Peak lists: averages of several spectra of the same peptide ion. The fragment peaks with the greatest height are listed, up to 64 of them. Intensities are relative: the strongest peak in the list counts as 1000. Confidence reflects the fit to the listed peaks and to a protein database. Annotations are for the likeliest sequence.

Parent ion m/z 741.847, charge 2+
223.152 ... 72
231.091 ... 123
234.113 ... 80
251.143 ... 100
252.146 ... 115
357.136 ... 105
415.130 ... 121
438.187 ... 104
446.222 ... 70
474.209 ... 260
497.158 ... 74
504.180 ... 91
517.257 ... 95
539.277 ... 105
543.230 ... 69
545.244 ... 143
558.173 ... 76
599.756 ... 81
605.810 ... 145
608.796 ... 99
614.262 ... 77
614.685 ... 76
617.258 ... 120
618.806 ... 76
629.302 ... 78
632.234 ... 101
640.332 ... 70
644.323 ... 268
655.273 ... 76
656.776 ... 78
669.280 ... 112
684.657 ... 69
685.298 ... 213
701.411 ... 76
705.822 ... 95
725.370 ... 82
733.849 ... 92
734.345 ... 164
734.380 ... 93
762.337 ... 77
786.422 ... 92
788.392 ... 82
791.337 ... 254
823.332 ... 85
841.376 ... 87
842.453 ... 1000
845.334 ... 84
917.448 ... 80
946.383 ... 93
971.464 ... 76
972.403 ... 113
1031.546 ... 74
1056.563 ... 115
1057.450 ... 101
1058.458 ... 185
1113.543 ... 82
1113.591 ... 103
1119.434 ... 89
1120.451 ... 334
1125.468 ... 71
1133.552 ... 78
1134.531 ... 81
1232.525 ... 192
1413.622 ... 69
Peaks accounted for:
y8: 972.40
y9 +F: 1119.43
y10 +L: 1232.53
y11²⁺ +H: 685.30
b2 +IH: 251.14
b5 +LFE: 640.33
a2: 223.15
Proposed sequence: IHLFEHDDDVDK (prob. 90%)
Formula: C65H95N17O23
Intensity explained: 11%
Residues whose order the peaks leave open: H6-K12

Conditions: Species of origin: Zea mays. Ion dissociation was performed by CID.